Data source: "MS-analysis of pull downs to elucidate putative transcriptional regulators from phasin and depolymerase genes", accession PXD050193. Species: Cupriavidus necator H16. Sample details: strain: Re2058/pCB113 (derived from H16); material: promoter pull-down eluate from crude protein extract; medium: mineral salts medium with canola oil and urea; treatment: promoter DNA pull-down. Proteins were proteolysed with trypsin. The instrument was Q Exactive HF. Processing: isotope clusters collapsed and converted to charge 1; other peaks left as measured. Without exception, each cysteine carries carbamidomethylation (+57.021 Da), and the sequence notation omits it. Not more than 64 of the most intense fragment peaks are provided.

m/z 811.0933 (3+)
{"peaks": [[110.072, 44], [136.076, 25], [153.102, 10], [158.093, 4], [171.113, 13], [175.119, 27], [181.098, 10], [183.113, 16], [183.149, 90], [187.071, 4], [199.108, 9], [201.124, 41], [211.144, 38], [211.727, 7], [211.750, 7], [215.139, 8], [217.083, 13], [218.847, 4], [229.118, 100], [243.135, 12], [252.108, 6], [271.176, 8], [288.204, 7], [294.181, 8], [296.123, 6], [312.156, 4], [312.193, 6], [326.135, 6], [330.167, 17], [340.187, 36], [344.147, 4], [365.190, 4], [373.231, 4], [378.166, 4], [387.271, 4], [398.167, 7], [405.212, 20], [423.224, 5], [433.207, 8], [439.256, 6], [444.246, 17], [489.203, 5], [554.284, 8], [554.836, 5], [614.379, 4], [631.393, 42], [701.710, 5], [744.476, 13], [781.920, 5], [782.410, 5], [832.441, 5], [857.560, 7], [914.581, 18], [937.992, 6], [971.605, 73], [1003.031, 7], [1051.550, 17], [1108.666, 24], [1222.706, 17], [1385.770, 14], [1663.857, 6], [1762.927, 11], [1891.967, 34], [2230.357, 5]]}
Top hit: IDTPIEVDYYNHGGILPFVLR
Match confidence: very high
Modified residues: none; Molecular formula: C114H171N27O32; Error: -0.1 ppm; Bonds covered: 17 of 20; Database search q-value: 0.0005; Protein: Aconitate hydratase (acnA, Q0K8F1)
Fragment assignments:
110.072  immonium H
136.076  immonium Y
158.093  y1-NH3
171.113  internal-GI
175.119  y1
181.098  internal-TP-H2O
183.149  internal-PI-CO
199.108  internal-TP
201.124  a2
211.144  internal-PI
215.139  internal-IE-CO
217.083  internal-DT
229.118  b2
243.135  internal-IE
252.108  internal-NH
271.176  y2-NH3
288.204  y2
294.181  internal-TPI-H2O
312.156  b3-H2O
312.193  internal-TPI
326.135  internal-EVD-H2O
330.167  b3
340.187  internal-PIE
344.147  internal-EVD
365.190  internal-HGGI
378.166  internal-VDY
387.271  y3
439.256  internal-PIEV
554.284  internal-PIEVD
554.836  y10 2+
631.393  y5
744.476  y6
832.441  y14 2+
857.560  y7
914.581  y8
971.605  y9
1003.031  y17 2+
1051.550  y18 2+
1108.666  y10
1222.706  y11
1385.770  y12
1663.857  y14
1762.927  y15
1891.967  y16